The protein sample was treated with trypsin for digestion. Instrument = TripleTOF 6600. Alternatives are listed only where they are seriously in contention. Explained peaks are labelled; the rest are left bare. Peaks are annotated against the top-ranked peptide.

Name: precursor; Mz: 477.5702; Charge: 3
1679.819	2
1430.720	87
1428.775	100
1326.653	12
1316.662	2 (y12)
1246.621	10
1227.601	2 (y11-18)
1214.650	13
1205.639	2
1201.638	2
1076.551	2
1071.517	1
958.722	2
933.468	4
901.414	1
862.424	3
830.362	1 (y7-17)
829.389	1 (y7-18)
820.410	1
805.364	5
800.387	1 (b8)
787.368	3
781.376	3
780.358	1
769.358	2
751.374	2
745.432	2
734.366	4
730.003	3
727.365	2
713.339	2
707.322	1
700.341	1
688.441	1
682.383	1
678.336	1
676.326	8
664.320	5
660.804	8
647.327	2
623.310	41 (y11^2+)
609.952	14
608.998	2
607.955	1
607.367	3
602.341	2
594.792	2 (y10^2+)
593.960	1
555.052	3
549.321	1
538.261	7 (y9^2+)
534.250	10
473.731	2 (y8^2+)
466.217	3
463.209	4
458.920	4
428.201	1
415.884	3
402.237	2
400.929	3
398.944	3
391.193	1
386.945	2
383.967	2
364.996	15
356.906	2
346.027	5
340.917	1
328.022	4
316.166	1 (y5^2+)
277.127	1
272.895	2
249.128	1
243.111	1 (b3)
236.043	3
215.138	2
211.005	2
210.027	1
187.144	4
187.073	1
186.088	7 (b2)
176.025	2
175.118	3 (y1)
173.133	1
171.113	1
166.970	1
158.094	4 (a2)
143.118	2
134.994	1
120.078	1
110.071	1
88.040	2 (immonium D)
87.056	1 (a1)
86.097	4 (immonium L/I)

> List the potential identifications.
NAGLEVTDANRDR
Certainty: very strong
Other possibilities: none close

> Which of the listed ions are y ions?
y1, y5, y8, y9, y10, y11 and y12.

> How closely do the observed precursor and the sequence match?
Calculated m/z: 477.5709; error: -1.5 ppm.

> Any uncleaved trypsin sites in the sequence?
1 missed: after R11.